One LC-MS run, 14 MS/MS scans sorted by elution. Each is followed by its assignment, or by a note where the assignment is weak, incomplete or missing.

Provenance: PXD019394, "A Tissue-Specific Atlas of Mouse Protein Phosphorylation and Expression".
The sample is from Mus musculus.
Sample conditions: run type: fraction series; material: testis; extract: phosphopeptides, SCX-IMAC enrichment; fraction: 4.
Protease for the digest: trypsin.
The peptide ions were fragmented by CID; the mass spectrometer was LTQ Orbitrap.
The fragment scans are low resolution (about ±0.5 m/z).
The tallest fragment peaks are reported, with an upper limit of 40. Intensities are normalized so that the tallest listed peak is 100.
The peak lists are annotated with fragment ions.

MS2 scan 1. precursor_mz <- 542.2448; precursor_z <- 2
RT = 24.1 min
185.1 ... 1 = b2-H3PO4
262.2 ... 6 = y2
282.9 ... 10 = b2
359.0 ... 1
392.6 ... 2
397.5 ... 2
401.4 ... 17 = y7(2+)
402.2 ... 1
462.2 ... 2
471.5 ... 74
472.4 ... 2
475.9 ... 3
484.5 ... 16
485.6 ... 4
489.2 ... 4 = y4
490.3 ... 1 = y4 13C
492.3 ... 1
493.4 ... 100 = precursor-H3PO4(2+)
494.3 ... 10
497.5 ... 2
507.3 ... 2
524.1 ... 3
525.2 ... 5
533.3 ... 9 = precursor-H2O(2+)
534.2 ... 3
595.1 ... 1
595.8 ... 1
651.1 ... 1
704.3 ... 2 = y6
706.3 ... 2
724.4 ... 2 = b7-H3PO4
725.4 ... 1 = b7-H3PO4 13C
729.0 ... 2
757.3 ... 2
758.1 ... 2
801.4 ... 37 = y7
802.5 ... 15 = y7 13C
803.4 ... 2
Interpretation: TT[Phospho]PSQNISR
Probability: 65%
Not ruled out: T[Phospho]TPSQNISR [30%]
The doubt is over which residue is modified.

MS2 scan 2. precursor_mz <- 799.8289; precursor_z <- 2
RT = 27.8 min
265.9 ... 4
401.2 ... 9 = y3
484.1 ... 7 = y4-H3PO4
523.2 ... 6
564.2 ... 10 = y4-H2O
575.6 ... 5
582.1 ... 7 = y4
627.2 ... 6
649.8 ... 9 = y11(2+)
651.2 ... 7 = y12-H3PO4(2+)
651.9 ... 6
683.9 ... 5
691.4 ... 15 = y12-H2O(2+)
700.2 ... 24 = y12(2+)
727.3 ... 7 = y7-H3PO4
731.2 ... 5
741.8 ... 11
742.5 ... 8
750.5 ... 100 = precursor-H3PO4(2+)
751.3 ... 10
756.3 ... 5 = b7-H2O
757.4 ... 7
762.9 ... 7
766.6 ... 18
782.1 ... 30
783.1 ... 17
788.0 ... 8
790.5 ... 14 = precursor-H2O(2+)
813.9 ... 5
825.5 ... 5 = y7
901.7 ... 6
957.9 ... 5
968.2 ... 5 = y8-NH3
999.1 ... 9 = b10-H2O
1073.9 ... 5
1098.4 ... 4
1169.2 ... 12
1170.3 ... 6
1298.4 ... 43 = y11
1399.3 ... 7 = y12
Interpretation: AQTPESC[Carbamidomethyl]GSVT[Phospho]PER
Probability: 85%
Not ruled out: none found
Modified residues: carbamidomethylation on C7 and phosphorylation on T11
Matched intensity: 59%

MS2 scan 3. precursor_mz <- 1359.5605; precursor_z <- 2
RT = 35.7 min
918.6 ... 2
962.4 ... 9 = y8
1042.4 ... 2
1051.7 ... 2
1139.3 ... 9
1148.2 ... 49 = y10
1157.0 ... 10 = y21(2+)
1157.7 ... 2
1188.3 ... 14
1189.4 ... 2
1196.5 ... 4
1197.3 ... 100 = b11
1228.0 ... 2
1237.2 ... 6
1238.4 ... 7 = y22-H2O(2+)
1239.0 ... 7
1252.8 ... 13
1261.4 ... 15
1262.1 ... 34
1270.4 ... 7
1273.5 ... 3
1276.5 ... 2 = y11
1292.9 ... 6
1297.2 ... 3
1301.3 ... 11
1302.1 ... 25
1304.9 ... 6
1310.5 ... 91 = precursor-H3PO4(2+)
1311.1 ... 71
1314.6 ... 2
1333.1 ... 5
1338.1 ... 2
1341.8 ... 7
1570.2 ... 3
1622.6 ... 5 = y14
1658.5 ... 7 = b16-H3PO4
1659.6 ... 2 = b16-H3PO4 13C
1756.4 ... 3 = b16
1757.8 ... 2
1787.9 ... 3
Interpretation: S[Phospho]GT[Phospho]PPRPGSVTNMQADEC[Carbamidomethyl]TATPQR
Probability: 40%
Not ruled out: SGTPPRPGS[Phospho]VT[Phospho]NMQADEC[Carbamidomethyl]TATPQR [15%]; SGT[Phospho]PPRPGS[Phospho]VTNMQADEC[Carbamidomethyl]TATPQR [10%]; SGT[Phospho]PPRPGSVT[Phospho]NMQADEC[Carbamidomethyl]TATPQR [10%]
The doubt is over which residue is modified.

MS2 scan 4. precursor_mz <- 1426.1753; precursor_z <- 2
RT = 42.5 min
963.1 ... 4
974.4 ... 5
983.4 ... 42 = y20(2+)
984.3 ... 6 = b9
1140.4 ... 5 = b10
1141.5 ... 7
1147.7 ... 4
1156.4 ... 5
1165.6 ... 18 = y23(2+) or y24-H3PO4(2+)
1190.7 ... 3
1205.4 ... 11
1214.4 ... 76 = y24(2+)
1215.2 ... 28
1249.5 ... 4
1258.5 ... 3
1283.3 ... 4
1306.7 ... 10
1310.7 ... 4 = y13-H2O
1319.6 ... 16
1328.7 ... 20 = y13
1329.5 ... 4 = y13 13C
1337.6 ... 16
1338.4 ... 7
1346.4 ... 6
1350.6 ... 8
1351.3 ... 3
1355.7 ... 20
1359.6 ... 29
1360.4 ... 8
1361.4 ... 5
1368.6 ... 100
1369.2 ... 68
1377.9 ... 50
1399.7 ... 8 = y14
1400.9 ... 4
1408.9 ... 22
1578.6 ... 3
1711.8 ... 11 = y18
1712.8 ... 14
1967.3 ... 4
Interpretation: AVSS[Phospho]PPTS[Phospho]PRPGSAATISSSASNIVPPR
Probability: 70%
Not ruled out: AVS[Phospho]SPPTS[Phospho]PRPGSAATISSSASNIVPPR [10%]
The doubt is over which residue is modified.

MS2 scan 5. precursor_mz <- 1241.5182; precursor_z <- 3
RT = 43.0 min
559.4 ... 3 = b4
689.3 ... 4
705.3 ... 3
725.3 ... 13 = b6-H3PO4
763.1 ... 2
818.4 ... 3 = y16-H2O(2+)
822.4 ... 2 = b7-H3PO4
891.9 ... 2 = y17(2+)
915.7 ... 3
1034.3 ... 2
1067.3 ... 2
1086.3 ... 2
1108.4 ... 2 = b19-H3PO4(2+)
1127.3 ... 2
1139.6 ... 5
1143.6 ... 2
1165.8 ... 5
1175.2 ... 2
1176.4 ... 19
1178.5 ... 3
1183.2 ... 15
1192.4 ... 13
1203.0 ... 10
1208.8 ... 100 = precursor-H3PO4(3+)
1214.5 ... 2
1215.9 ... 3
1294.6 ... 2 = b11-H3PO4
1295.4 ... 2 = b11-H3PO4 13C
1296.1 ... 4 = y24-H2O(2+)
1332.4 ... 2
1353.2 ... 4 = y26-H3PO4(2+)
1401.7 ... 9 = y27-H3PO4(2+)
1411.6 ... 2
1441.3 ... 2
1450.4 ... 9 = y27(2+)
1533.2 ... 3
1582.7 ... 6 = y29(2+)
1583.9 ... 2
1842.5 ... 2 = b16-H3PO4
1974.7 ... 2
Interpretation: [Acetyl]-MDRNPS[Phospho]PPPPT[Phospho]C[Carbamidomethyl]GSEDEEDLGGGDRIGSTVYSK
Probability: 45%
Not ruled out: [Acetyl]-MDRNPS[Phospho]PPPPTC[Carbamidomethyl]GS[Phospho]EDEEDLGGGDRIGSTVYSK [40%]
The doubt is over which residue is modified.

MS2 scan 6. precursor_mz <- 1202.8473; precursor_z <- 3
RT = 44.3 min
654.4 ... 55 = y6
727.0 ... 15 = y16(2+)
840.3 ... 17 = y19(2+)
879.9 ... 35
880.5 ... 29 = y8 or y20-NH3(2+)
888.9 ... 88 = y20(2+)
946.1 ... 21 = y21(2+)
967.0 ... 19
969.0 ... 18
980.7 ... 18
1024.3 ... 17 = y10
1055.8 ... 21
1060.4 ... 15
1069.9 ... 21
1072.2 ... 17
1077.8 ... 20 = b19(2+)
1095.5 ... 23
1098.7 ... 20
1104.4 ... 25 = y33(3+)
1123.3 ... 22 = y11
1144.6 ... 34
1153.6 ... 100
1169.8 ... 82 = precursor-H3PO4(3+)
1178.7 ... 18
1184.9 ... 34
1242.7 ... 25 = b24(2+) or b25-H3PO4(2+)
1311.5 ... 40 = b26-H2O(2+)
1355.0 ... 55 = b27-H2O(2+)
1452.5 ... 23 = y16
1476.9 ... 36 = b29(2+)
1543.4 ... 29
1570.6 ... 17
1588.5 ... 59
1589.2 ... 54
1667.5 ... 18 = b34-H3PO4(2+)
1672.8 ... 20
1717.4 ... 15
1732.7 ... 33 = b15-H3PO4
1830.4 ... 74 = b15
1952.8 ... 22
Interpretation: S[Phospho]QLVHGC[Carbamidomethyl]S[Phospho]QDSDELNPGGLGSAGGVGSPEPPTSPR
Probability: 50%
Not ruled out: SQLVHGC[Carbamidomethyl]S[Phospho]QDS[Phospho]DELNPGGLGSAGGVGSPEPPTSPR [20%]; S[Phospho]QLVHGC[Carbamidomethyl]SQDS[Phospho]DELNPGGLGSAGGVGSPEPPTSPR [15%]
The doubt is over which residue is modified.

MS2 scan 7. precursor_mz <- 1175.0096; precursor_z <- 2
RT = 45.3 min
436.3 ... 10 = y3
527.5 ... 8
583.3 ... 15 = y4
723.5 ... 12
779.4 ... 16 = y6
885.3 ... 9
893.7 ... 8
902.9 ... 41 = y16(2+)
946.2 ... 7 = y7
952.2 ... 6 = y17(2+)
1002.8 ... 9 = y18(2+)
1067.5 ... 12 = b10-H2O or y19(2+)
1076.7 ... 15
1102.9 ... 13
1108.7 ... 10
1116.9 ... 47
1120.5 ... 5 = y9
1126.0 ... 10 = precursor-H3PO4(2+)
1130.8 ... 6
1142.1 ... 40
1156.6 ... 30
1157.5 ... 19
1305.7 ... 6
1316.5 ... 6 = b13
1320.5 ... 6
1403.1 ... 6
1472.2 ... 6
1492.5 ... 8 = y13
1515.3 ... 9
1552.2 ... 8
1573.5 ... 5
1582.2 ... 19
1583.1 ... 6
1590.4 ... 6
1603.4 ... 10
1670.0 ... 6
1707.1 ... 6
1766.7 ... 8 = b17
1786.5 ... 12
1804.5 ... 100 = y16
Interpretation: NTETVPSQNNSGSSS[Phospho]PVFNFR
Probability: 90%
Not ruled out: NTETVPSQNNSGSS[Phospho]SPVFNFR [5%]
The doubt is over which residue is modified.
Modified residues: phosphorylation on S15
Matched intensity: 44%

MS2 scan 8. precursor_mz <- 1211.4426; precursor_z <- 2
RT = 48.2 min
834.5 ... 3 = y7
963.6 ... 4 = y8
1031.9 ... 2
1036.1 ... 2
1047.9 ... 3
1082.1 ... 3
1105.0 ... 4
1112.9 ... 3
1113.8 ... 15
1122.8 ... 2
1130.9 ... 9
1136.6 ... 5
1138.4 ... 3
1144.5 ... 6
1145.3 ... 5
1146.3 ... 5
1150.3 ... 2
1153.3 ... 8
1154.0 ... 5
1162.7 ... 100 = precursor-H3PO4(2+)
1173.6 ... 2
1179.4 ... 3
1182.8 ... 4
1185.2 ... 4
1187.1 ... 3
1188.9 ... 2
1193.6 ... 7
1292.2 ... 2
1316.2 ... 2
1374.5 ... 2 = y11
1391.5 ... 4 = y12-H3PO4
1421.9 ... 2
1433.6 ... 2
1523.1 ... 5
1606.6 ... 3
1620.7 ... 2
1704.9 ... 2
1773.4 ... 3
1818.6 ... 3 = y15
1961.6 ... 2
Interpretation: S[Phospho]SM[Oxidation]SDDDVDS[Phospho]EDELKMMIAK
Probability: 45%
Not ruled out: SS[Phospho]M[Oxidation]SDDDVDS[Phospho]EDELKMMIAK [25%]; SSM[Oxidation]S[Phospho]DDDVDS[Phospho]EDELKMMIAK [15%]
The doubt is over which residue is modified.

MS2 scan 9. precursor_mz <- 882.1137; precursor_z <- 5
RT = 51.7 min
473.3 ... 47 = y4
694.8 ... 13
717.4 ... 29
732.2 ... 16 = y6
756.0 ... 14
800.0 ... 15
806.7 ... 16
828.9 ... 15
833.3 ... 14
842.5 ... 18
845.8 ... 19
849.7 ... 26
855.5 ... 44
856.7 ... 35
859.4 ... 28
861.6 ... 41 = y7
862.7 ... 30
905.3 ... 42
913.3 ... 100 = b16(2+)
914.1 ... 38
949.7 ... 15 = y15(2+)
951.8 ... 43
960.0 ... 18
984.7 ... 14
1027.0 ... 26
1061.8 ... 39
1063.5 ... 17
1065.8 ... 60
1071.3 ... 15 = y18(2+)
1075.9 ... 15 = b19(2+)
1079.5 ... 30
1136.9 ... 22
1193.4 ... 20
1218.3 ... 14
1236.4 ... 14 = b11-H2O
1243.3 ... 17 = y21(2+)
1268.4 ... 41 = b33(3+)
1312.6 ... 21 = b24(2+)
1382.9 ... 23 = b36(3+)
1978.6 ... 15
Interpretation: FSEMMDHM[Oxidation]GGDEDVDLPEVDGADDDS[Phospho]QDS[Phospho]DDEKMPDLE
Probability: 30%
Not ruled out: FSEMM[Oxidation]DHMGGDEDVDLPEVDGADDDS[Phospho]QDS[Phospho]DDEKMPDLE [30%]; FSEM[Oxidation]MDHMGGDEDVDLPEVDGADDDS[Phospho]QDS[Phospho]DDEKMPDLE [30%]
The doubt is over which residue is modified.

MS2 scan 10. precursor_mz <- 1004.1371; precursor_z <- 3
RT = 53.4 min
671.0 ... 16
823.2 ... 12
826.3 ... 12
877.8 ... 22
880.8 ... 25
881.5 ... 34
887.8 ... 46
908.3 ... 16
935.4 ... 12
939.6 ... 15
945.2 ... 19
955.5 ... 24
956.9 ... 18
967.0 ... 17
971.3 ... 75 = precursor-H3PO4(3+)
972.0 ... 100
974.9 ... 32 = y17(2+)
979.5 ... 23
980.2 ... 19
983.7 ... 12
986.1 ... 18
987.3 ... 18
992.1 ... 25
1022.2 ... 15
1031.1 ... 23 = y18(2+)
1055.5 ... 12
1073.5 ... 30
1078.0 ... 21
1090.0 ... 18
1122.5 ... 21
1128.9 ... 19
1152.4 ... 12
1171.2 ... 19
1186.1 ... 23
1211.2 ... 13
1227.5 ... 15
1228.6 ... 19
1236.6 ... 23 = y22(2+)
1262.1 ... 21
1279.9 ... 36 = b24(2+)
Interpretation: [Gln->pyro-Glu]-QVVQTPNTVLSTPFRT[Phospho]PSNGAEGLT[Phospho]PR
Probability: 35%
Not ruled out: [Gln->pyro-Glu]-QVVQTPNTVLSTPFRT[Phospho]PS[Phospho]NGAEGLTPR [15%]; [Gln->pyro-Glu]-QVVQTPNTVLSTPFRTPS[Phospho]NGAEGLT[Phospho]PR [15%]; [Gln->pyro-Glu]-QVVQTPNTVLST[Phospho]PFRTPSNGAEGLT[Phospho]PR [10%]
The doubt is over which residue is modified.

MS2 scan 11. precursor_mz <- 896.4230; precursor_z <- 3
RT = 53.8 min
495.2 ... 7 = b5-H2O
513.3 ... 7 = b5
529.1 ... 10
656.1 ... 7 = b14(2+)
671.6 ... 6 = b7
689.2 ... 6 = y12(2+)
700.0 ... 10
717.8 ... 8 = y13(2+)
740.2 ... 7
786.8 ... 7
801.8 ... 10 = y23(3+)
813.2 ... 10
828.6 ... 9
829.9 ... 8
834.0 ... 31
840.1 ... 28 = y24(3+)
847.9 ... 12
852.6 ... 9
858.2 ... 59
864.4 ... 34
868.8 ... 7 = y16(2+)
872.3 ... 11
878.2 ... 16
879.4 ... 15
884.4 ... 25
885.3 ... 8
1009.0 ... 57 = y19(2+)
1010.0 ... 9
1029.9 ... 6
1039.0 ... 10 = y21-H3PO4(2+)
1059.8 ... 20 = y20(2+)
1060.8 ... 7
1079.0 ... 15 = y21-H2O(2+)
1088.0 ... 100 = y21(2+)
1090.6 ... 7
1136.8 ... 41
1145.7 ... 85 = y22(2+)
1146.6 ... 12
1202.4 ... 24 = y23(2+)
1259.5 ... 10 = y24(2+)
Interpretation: GLNLDGTPALSTLGGFS[Phospho]PASKPSS[Phospho]PR
Probability: 50%
Not ruled out: GLNLDGTPALSTLGGFS[Phospho]PASKPS[Phospho]SPR [10%]; GLNLDGTPALSTLGGFS[Phospho]PAS[Phospho]KPSSPR [10%]; GLNLDGTPALSTLGGFSPAS[Phospho]KPSS[Phospho]PR [5%]
The doubt is over which residue is modified.

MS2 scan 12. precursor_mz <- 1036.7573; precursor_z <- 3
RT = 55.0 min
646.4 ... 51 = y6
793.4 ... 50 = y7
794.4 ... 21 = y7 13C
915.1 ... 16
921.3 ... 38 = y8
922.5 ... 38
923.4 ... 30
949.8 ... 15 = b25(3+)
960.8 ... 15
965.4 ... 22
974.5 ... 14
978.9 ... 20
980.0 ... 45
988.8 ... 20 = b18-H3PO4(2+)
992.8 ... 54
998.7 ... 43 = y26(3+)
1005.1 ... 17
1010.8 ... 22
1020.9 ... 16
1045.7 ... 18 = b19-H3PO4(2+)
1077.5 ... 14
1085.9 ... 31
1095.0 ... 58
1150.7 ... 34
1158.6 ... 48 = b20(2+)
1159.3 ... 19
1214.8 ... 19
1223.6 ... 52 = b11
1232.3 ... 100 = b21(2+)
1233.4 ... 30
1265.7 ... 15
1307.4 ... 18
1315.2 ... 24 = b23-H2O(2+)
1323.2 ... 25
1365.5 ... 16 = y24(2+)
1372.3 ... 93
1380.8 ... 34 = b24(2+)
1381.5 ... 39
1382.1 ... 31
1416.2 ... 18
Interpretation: DTYSDRSGSSS[Phospho]PDS[Phospho]EITELKFPSISQD
Probability: 10%
Not ruled out: DTYSDRSGSS[Phospho]S[Phospho]PDSEITELKFPSISQD [10%]; DTYSDRSGS[Phospho]SS[Phospho]PDSEITELKFPSISQD [10%]; DTYSDRS[Phospho]GSSS[Phospho]PDSEITELKFPSISQD [10%]
The doubt is over which residue is modified.

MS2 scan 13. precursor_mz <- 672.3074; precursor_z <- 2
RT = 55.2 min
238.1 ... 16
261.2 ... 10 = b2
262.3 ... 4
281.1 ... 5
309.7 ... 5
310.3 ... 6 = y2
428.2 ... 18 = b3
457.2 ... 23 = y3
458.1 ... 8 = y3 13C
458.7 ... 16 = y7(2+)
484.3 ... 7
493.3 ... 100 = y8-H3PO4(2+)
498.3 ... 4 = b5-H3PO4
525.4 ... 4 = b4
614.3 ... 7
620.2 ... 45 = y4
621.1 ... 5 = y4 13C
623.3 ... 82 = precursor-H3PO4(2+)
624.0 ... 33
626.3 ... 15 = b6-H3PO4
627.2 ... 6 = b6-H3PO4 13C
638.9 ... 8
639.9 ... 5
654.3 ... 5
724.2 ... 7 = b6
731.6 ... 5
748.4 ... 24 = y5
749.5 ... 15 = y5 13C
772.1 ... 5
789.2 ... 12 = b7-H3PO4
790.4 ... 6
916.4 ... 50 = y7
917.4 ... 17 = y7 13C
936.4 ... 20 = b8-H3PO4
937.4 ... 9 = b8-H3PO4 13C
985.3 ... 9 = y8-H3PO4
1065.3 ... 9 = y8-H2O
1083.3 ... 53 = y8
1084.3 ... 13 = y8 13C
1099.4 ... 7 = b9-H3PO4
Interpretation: FLS[Phospho]PAQYFYK
Probability: 99%
Not ruled out: none found
Modified residues: phosphorylation on S3
Matched intensity: 84%

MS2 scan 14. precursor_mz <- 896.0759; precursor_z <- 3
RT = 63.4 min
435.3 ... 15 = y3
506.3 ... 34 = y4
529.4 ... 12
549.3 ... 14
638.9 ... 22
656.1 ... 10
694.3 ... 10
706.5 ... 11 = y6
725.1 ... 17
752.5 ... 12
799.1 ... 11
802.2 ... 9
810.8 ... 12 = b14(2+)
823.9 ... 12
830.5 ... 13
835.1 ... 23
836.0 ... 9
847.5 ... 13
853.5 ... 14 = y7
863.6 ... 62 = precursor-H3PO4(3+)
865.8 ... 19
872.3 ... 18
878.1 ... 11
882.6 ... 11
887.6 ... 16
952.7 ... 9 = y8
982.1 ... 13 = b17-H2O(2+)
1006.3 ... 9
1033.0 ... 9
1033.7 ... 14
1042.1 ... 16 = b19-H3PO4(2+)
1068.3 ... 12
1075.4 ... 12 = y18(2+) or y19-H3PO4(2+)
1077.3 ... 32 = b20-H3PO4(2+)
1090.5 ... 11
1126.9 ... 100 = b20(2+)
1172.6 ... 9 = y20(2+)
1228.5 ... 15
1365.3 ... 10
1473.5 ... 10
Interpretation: DARPPS[Phospho]S[Phospho]PPMPVIDNVFSLAPYR
Probability: 80%
Not ruled out: DARPPSS[Phospho]PPMPVIDNVFS[Phospho]LAPYR [5%]
The doubt is over which residue is modified.